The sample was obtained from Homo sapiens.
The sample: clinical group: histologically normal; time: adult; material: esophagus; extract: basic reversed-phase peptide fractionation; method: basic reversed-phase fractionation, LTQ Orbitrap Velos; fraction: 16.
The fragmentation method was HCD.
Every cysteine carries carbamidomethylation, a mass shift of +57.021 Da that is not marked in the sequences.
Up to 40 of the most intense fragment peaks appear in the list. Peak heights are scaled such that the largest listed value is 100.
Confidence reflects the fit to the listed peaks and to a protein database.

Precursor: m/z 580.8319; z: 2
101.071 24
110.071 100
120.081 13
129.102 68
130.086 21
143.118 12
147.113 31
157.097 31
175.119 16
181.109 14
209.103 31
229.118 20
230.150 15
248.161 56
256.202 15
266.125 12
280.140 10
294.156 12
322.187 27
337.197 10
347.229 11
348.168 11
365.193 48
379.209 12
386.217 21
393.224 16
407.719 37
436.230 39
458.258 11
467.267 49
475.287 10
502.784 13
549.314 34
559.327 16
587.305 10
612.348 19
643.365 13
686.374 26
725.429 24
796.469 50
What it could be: {"(+43.01)-LAHAIHQVTK": "confident"}
Mass error: +2.6 ppm
Bond coverage: 9 of 9
From protein: Aspartate aminotransferase, mitochondrial (GOT2, P00505)
Position in protein: 421-430
Protein's organism: Homo sapiens
Observed mass: 1159.649 Da
Residues whose order the peaks leave open: none
Ion assignments: 147.113 (y1), 248.161 (y2), 347.229 (y3), 475.287 (y4), 612.348 (y5), 725.429 (y6), 796.469 (y7), 467.267 (y8^2), 502.784 (y9^2), 157.097 (b1), 365.193 (b3), 436.230 (b4), 549.314 (b5), 686.374 (b6), 407.719 (b7^2), 130.086 (y1-NH3), 230.150 (y2-H2O), 458.258 (y4-NH3), 129.102 (a1), 337.197 (a3), 181.109 (internal AH-CO), 209.103 (internal AH), 266.125 (internal HQ), 280.140 (internal AHA), 322.187 (internal HAI), 379.209 (internal IHQ), 393.224 (internal AHAI), 101.071 (imm Q), 110.071 (imm H)